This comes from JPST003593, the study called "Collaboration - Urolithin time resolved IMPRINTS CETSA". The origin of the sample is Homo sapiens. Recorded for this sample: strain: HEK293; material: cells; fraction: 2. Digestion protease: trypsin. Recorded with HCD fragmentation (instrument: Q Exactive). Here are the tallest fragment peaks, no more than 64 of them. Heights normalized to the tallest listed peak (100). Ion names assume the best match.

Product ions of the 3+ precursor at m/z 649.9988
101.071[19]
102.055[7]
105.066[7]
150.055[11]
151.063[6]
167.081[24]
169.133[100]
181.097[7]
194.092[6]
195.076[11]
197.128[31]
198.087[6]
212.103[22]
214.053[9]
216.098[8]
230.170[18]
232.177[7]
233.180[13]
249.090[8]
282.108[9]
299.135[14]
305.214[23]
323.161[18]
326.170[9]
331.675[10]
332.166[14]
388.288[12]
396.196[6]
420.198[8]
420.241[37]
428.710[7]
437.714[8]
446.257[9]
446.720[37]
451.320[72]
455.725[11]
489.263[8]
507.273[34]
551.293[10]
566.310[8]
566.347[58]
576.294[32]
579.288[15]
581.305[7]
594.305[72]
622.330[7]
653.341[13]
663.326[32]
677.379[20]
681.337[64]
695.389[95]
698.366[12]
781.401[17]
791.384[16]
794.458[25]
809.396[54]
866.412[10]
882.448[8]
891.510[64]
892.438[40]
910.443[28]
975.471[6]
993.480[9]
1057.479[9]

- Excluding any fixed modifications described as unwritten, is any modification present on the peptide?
  Yes. Mods: a TMTpro tag on the N-terminus, oxidation on M7 and a TMTpro tag on K12.

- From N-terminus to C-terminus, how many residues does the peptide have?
  The peptide has 12 residues.

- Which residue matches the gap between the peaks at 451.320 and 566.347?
  The peaks are 115.027 apart, matching aspartate (D) with residue mass 115.027.

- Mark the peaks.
  169.13 (internal PV-CO); 695.39 (y3); 451.32 (y1); 594.31 (b3); 681.34 (b4); 891.51 (y5); 566.35 (y2); 809.40 (b5); 892.44 (b6-H2O); 420.24 (b1); 507.27 (b2); 576.29 (b3-H2O); 663.33 (b4-H2O); 197.13 (internal PV); 910.44 (b6); 794.46 (y4); 305.21 (intact tag); 677.38 (y3-H2O); 101.07 (imm Q); 781.40 (a5); 791.38 (b5-H2O); 653.34 (a4); 326.17 (internal PVE); 1057.48 (b7); 446.26 (y5 2+); 993.48 (b7-CH4SO); 882.45 (a6); 566.31 (a3); 216.10 (internal SQ); 489.26 (b2-H2O); 249.09 (internal TM[+15.9949]); 102.06 (imm E); 198.09 (internal SQ-H2O)

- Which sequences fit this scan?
  [+304.2071]-DSSSQTM[+15.9949]PVEDK[+304.2071]
Estimated probability: 99%